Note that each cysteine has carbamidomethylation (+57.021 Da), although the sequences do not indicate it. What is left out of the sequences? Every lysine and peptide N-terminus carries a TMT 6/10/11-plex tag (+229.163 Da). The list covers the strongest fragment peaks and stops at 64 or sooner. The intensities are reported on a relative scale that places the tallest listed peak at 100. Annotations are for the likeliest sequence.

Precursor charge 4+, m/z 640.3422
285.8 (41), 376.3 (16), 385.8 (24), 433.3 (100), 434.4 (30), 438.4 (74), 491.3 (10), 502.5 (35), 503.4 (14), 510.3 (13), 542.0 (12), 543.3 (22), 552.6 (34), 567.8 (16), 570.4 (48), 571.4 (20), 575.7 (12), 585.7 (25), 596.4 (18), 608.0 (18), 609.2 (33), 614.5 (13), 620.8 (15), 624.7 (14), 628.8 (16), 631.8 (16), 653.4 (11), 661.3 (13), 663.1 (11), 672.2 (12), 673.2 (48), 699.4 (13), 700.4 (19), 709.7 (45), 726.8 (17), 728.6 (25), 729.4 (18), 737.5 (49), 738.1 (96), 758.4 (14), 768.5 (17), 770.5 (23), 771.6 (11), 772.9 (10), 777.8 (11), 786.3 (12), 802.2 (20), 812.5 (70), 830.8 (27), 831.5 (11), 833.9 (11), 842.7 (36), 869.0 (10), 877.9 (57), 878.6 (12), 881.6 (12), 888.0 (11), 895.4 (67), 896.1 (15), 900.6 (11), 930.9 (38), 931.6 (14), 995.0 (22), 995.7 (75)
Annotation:
* 376.3 = y1
* 433.3 = y2
* 570.4 = y3
* 285.8 = y3++
* 699.4 = y4
* 770.5 = y5
* 608.0 = y8++
* 672.2 = y9++
* 777.8 = y11++
* 842.7 = y12++
* 438.4 = b5++
* 552.6 = b7++
* 609.2 = b8++
* 673.2 = b9++
* 737.5 = b10++
* 830.8 = b11++
* 895.4 = b12++
* 930.9 = b13++
* 995.0 = b14++
* 709.7 = b15+++
* 434.4 = y2 M+1
* 571.4 = y3 M+1
* 771.6 = y5 M+1
Sequences that fit:
* RFNIDEVLQEWEAEHGK | 99%
PTMs: only the fixed ones; Formula: C109[13C]8H178N28[15N]2O34; Calculated mass: 2557.3331 Da; Explained intensity: 49%; Cleavages seen: 12 of 16; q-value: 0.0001; Source protein: REST corepressor 1 (RCOR1, Q9UKL0); Location: 430-446; Order taken from the database: R1-D5

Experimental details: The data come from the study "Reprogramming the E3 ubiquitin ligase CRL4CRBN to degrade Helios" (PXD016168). Origin (species): Homo sapiens. Conditions of this sample: run type: fraction series; strain: Jurkat; material: cells; health: T-cell acute lymphoblastic leukemia cell line; time: 4 hours; tmt channels: vehicle (DMSO) x3, ALV1 1 µM, ALV2 1 µM; fraction: 12. Digestion protease: trypsin. Fragmentation: CID; instrument: Orbitrap Fusion Lumos. MS2 resolution: low (0.5 m/z tolerance).